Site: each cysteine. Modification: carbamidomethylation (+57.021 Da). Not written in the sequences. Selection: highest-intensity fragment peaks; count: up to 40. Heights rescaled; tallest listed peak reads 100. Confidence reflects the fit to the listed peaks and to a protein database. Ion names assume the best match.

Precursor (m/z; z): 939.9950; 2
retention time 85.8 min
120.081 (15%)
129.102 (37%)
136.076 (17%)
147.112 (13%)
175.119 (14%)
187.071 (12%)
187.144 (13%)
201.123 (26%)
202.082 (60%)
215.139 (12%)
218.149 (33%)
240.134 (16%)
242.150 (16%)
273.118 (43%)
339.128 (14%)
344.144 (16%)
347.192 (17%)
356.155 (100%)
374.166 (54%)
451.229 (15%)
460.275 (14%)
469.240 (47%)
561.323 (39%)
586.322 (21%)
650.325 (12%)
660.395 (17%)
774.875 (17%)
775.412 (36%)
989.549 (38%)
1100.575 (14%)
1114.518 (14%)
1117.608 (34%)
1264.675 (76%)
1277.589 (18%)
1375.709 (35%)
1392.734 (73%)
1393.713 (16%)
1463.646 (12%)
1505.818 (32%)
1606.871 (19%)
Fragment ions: y2 +KA 218.149 | y3 +E 347.192 | y4 +L 460.275 | y5 +T 561.323 | y6 +V 660.395 | y7 +D 775.412 | y9 +TL 989.549 | y10 +Q 1117.608 | y11 +F 1264.675 | y12 +Q 1392.734 | y13 +I 1505.818 | y14 +T 1606.871 | b2 +NS 202.082 | b3 +A 273.118 | b4 +T 374.166 | y2-NH3 201.123 | y10-NH3 1100.575 | y12-NH3 1375.709 | b4-H2O 356.155 | b5-H2O 469.240 | int(TI-CO) 187.144 | int(TI) 215.139 | int(IQ) 242.150 | imm. F 120.081
Assignment: NSATIQFQTLDVTLEKA
Posterior probability: 99%
PTMs: none | Formula: C82H135N21O29 | Monoisotopic mass: 1877.9735 Da | Bond coverage: 13 of 16 | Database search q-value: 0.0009 | Organism: Marchantia polymorpha | Precursor neutral mass: 1877.975 Da | Specificity: one end was not made by the enzyme

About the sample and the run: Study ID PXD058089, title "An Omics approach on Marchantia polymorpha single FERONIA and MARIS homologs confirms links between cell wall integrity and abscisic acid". Taxonomy: Marchantia polymorpha. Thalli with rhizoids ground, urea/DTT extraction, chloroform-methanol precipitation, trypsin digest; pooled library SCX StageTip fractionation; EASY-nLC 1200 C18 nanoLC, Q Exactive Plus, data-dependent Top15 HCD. Digest: trypsin. Acquisition: HCD on Q Exactive Plus.